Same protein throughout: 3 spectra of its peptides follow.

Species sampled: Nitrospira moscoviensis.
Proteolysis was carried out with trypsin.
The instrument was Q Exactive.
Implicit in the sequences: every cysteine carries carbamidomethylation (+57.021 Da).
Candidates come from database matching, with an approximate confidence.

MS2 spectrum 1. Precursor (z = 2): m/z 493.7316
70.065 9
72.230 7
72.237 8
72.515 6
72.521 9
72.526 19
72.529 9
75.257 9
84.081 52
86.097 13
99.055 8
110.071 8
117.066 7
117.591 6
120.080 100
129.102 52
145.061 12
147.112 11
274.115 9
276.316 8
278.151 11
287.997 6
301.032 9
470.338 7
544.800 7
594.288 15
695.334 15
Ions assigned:
147.112  y1 +K
278.151  y2 +M
594.288  y6
695.334  y7 +T
145.061  b2 +GS
129.102  y1-18
274.115  b3-18
117.066  a2
84.081  Imm-K-17
120.080  Imm-F
Peptide: GSFTGATSMK [99%]

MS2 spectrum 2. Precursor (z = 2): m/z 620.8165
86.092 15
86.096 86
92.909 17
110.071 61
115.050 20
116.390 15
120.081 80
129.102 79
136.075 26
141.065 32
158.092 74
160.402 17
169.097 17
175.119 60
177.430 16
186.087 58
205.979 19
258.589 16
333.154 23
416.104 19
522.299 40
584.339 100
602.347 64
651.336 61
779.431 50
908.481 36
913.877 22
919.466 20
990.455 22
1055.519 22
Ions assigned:
175.119  y1 +R
522.299  y4 +YIA
651.336  y5 +E
779.431  y6 +K
908.481  y7 +E
186.087  b2 +NA
333.154  b3 +F
158.092  a2
86.096  Imm-L/I
120.081  Imm-F
136.075  Imm-Y
Peptide: NAFEKEYIAR [99%]

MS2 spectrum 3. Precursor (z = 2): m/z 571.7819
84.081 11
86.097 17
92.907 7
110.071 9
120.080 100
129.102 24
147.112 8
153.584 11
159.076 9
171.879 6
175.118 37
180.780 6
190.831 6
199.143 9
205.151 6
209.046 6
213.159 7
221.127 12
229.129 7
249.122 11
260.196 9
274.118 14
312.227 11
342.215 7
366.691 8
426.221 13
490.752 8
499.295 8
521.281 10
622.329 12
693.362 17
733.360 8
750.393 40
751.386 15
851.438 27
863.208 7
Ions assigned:
175.118  y1 +R
521.281  y4 +SMK
622.329  y5 +T
693.362  y6 +A
750.393  y7 +G
851.438  y8 +T
426.221  y8^2
733.360  y7-17
366.691  y7-18^2
490.752  y9-18^2
274.118  b3-18
159.076  internal TG
221.127  internal FT-28
249.122  internal FT
84.081  Imm-K-17
120.080  Imm-F
Peptide: GSFTGATSMKR [99%]

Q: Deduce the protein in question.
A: Nitrogen assimilation regulatory protein NtrX (ntrX, A0A0K2G9K9).

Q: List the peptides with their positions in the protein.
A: GSFTGATSMK (215-224), GSFTGATSMKR (215-225), NAFEKEYIAR (417-426).

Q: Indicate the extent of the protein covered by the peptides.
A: Residue count: 21 covered of 464 total (5%).